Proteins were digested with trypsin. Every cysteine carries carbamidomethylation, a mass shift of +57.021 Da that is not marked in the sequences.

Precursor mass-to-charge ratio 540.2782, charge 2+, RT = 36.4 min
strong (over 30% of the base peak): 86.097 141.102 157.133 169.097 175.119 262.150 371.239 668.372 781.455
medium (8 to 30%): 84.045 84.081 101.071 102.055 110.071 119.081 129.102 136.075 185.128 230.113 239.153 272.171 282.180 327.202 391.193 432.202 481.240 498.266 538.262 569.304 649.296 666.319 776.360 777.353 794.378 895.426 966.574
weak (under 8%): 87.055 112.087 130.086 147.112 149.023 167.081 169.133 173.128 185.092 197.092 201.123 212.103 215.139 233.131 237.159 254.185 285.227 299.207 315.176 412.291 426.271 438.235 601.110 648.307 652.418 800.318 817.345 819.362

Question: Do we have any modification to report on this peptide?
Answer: No, none to report.

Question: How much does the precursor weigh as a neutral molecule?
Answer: 1078.542 Da = 2 × (m/z − 1.00728).

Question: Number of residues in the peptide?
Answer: Its length is 9 residues.

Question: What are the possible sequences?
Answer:
  ALTQQFESR | 99%

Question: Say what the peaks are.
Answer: 175.119 is y1; 262.150 is y2; 391.193 is y3; 538.262 is y4; 666.319 is y5; 794.378 is y6; 895.426 is y7; 185.128 is b2; 648.307 is y5-H2O; 649.296 is y5-NH3; 776.360 is y6-H2O; 777.353 is y6-NH3; 157.133 is a2; 84.045 is immonium E-H2O; 86.097 is immonium L/I; 101.071 is immonium Q; 102.055 is immonium E; 112.087 is immonium R-NH3